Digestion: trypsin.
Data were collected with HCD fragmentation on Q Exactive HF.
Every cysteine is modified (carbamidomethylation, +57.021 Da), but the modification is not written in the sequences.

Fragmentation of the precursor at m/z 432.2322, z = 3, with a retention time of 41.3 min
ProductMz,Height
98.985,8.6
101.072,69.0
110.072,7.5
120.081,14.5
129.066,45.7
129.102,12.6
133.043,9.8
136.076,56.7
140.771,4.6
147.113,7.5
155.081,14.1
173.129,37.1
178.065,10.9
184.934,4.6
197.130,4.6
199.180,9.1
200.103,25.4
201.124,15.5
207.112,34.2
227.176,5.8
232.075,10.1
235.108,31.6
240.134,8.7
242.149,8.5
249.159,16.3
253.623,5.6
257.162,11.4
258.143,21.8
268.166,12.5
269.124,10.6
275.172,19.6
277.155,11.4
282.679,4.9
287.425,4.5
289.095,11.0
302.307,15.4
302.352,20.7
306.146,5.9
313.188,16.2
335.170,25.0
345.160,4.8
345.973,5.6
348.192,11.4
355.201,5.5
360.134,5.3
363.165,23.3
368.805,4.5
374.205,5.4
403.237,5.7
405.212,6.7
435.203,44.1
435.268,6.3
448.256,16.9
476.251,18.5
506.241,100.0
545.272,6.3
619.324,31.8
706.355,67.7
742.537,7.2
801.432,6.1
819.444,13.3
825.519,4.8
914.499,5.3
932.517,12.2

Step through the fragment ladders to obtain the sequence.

The neutral mass is 1293.675 Da for the 3+ precursor at m/z 432.2322.

Reading the y ions from the C-terminus, with water plus a proton (19.018) as the start:
y1 147.113: +128.095 = K
y2 275.172: +128.059 = Q
y3 435.203: +160.031 = C(+57.02)
y4 506.241: +71.038 = A
y5 619.324: +113.083 = L/I
y6 706.355: +87.031 = S
y7 819.444: +113.089 = L/I
y8 932.517: +113.073 = L/I
From the final y ion to the full peptide (MH+): 362.17 = a gap, left open

Stepping through the b ions from the N-terminus, beginning from a proton (1.007):
b ion 129.066: +128.059 = a gap, perhaps Q, or A + G
b ion 200.103: +71.037 = A
b ion 363.165: +163.062 = Y
b ion 476.251: +113.086 = L/I

What the steps support is [128.059]AYLLSLACQK; they leave the rest open. L = Leu or Ile.

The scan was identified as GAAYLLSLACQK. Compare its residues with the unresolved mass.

128.059: GA, 128.059 by calculation
The peptide's calculated mass is 1293.675 Da.

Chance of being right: 99%
Interpreted peaks:
- a2, 101.072
- b2, 129.066
- y1-H2O, 129.102
- C(cam) immonium, 133.043
- Y immonium, 136.076
- y1, 147.113
- int. LS-CO, 173.129
- int. LL-CO, 199.180
- b3, 200.103
- int. LS, 201.124
- int. AY-CO, 207.112
- int. LL, 227.176
- int. AC, 232.075
- int. AY, 235.108
- int. YL-CO, 249.159
- y4^2, 253.623
- y2-H2O, 257.162
- y2-NH3, 258.143
- y2, 275.172
- int. YL, 277.155
- int. CQ, 289.095
- int. AAY, 306.146
- a4, 335.170
- b4-H2O, 345.160
- int. AYL, 348.192
- int. ACQ, 360.134
- b4, 363.165
- y3, 435.203
- a5, 448.256
- b5, 476.251
- y4, 506.241
- y5, 619.324
- y6, 706.355
- y7-H2O, 801.432
- y7, 819.444
- y8, 932.517